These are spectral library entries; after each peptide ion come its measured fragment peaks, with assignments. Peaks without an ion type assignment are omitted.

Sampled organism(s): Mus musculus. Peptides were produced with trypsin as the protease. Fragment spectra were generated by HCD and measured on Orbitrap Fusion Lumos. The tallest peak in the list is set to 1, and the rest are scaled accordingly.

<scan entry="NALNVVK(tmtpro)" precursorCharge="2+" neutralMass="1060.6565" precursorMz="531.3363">
<mz>763.499 649.460 550.389 451.320 413.215 305.215 299.172 186.087 158.092</mz>
<height>0.163 0.223 0.837 1.000 0.080 0.234 0.332 0.471 0.517</height>
<annotation>"y4" "y3" "y2" "y1" "b4" "cleaved tag" "b3" "b2" "a2"</annotation>
</scan>
ID confidence: 95%

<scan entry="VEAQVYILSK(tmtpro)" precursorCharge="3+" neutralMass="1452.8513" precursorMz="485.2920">
<mz>764.523 746.509 690.347 651.438 633.425 538.353 527.283 520.341 510.255 499.288 462.234 451.320 428.215 410.204 400.219 391.197 376.223 329.146 311.135 305.215 300.155 299.171 277.155 269.680 263.139 249.160 235.144 229.119 228.134 201.123 200.139 200.103 136.076 102.055 101.071</mz>
<height>0.050 0.023 0.083 0.317 0.075 1.000 0.172 0.030 0.024 0.048 0.023 0.464 0.251 0.060 0.032 0.043 0.032 0.131 0.091 0.060 0.080 0.089 0.041 0.035 0.109 0.040 0.049 0.168 0.038 0.117 0.023 0.144 0.407 0.022 0.020</height>
<annotation>"y4" "y4-18" "b6" "y3" "y3-18" "y2" "b5" "y2-18" "b5-17" "a5" "int. AQVY" "y1" "b4" "b4-18" "a4" "int. QVY" "int. VYI" "int. EAQ" "int. EAQ-18" "cleaved tag" "b3" "int. AQV" "int. YI" "y2^2" "int. VY" "int. YI-28" "int. VY-28" "b2" "int. QV" "a2" "int. QV-28" "int. AQ" "Imm-Y" "Imm-E" "Imm-Q"</annotation>
</scan>
ID confidence: 99%

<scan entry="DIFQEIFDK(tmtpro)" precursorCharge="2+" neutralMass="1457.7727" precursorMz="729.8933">
<mz>955.546 826.501 713.416 633.289 566.348 451.319 405.177 376.186 305.214 276.135 258.109 240.097 229.118 201.123 120.081</mz>
<height>0.170 0.446 1.000 0.150 0.499 0.910 0.346 0.093 0.141 0.568 0.250 0.080 0.426 0.369 0.562</height>
<annotation>"y5" "y4" "y3" "b5" "y2" "y1" "int. FQE" "b3" "cleaved tag" "int. FQ" "int. QE" "int. QE-18" "b2" "a2" "Imm-F"</annotation>
</scan>
ID confidence: 99%